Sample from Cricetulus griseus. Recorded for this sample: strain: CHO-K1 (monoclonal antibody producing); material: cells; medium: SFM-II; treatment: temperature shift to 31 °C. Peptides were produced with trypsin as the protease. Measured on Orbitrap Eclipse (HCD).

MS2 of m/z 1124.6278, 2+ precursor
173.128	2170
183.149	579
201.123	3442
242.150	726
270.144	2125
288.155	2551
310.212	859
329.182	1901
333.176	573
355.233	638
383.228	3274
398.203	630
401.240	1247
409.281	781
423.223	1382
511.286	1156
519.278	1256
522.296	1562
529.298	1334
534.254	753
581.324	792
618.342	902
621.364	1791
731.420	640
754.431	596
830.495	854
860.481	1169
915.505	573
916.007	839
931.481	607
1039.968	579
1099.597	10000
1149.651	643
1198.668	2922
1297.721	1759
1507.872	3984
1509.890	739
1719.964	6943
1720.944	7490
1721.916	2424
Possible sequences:
  SLSLQPDPIVVPGDVIVSVEGK: 99%
Elemental formula: C101H170N24O33; Calculated mass: 2247.2362 Da; Precursor error: +2.1 ppm; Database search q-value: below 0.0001; Precursor neutral mass: 2247.241 Da
Ion assignments: y(11) at 1099.597, y(17) at 1719.964, y(15) at 1507.872, b(2) at 201.123, b(4)-H2O at 383.228, y(12) at 1198.668, b(3) at 288.155, a(2) at 173.128, b(3)-H2O at 270.144, int. SLQ at 329.182, int. PDPIVV at 621.364, y(13) at 1297.721, int. PDPI at 423.223, b(5) at 529.298, y(5) at 519.278, b(4) at 401.240, y(17)++ at 860.481, b(5)-H2O at 511.286, y(6) at 618.342, int. PIV at 310.212, y(8) at 830.495, y(18)-NH3++ at 916.007, int. PIVV at 409.281, int. LQ at 242.150, b(11) at 1149.651, y(7) at 731.420, y(15)++ at 754.431, y(3) at 333.176, y(18)-H2O++ at 915.505